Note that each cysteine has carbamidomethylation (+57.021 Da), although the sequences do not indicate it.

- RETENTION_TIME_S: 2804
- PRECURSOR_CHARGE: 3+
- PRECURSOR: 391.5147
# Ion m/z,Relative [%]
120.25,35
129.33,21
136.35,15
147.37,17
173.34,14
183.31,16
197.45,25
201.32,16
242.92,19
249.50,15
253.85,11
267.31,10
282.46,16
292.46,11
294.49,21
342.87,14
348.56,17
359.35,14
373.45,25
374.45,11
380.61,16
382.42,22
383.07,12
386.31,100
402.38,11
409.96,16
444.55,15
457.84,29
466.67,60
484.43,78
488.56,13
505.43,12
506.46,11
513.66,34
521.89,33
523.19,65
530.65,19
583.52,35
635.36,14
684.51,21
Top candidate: EGAGSSGPEEPR
Match probability: 80%
Observed mass: 1171.522 Da
Identified fragments: 201.32 [y3++ +EPR], 684.51 [y6 +GPE], 342.87 [y6++], 386.31 [y7++ +S]

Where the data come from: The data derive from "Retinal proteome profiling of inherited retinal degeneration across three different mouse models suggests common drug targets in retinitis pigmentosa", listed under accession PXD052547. Species of origin: Mus musculus. The study profiles the retinal proteome of three inherited retinal degeneration mouse models (rd10, RhoP23H/WT and Rpe65 knockout) against age- and sex-matched wild-type mice to find shared disease pathways and drug targets in retinitis pigmentosa. Cohorts were raised at two institutions and measured in three facilities with data-dependent or data-independent acquisition. The runs here are P23H heterozygous retinas from one data-dependent acquisition cohort. Sample details: material: retina; genotype: RhoP23H/WT heterozygous; health: retinitis pigmentosa model (autosomal dominant). Digestion of the proteins employed trypsin. Fragment spectra were generated by HCD and measured on Orbitrap Fusion Lumos. Expect fragment mass errors of up to 0.5 m/z.